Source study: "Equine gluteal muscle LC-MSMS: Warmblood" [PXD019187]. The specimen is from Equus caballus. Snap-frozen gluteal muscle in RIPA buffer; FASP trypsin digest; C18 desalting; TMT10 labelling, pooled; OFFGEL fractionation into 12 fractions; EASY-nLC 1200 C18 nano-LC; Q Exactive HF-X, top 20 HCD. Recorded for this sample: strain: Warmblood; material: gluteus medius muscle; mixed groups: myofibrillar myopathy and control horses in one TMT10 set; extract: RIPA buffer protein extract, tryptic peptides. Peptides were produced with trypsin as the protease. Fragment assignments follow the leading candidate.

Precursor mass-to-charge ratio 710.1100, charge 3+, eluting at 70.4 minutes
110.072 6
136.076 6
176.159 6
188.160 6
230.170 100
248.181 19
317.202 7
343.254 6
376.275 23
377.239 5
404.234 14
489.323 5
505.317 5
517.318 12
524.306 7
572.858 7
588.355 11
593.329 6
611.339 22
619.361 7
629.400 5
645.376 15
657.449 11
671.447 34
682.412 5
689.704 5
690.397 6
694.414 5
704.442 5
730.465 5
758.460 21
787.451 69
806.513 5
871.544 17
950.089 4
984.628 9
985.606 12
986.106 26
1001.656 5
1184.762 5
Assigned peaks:
ion	m/z
y1 +K(tmt)	376.275
y2 +E	505.317
y3 +N	619.361
y4 +A	690.397
y5 +P	787.451
y6++ +K(tmt)	572.858
y7++ +L	629.400
y11++	806.513
b1 +(tmt)-S	317.202
b2 +S	404.234
b3 +I	517.318
b4 +A	588.355
b5 +G	645.376
b6 +L	758.460
b7 +L	871.544
b8 +L	984.628
b9++ +K(tmt)	671.447
a3	489.323
a6	730.465
precursor-NH3+++	704.442
cleaved tag	230.170
Interpretation: (tmt)-SSIAGLLLK(tmt)PANEK(tmt)
Confidence: 99%
Modified residues: a TMT 6/10/11-plex tag on the N-terminus, a TMT 6/10/11-plex tag on K9 and a TMT 6/10/11-plex tag on K14
Formula: C88[13C]12H173N20[15N]3O26
Calculated monoisotopic mass: 2127.3236 Da
Precursor error: -7.2 ppm
Explained intensity: 70%
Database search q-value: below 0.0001
Species: Equus caballus
Observed mass: 2127.308 Da